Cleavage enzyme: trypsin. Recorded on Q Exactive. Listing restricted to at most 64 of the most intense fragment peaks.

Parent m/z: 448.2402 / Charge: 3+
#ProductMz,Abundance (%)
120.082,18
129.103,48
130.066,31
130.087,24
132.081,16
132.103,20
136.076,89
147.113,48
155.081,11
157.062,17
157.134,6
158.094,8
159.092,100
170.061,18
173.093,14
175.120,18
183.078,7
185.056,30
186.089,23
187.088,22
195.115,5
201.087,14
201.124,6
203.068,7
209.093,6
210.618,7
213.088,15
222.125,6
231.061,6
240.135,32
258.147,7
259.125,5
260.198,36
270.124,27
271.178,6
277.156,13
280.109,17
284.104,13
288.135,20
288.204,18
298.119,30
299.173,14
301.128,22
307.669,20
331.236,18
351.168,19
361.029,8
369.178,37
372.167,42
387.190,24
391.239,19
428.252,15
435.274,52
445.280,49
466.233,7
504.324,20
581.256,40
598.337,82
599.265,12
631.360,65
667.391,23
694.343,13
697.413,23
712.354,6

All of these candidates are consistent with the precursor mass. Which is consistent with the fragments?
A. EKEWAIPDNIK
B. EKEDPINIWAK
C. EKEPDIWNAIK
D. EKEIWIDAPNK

Answer: C
How many b and y ions does each candidate match? 4 for A, 6 for B, 9 for C and 3 for D.

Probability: 99%
Peaks accounted for: 129.10 is y(1)-18, 130.09 is y(1)-17, 147.11 is y(1), 158.09 is internal-NA-28, 159.09 is W immonium, 186.09 is internal-NA, 213.09 is internal-PD, 240.14 is b(2)-18, 258.15 is b(2), 260.20 is y(2), 299.17 is internal-NAI, 307.67 is y(5)-17^2, 331.24 is y(3), 369.18 is b(3)-18, 372.17 is internal-WNA, 387.19 is b(3), 428.25 is y(4)-17, 445.28 is y(4), 466.23 is b(4)-18, 581.26 is b(5)-18, 598.34 is y(10)-18^2, 599.27 is b(5), 631.36 is y(5), 694.34 is b(6)-18, 712.35 is b(6)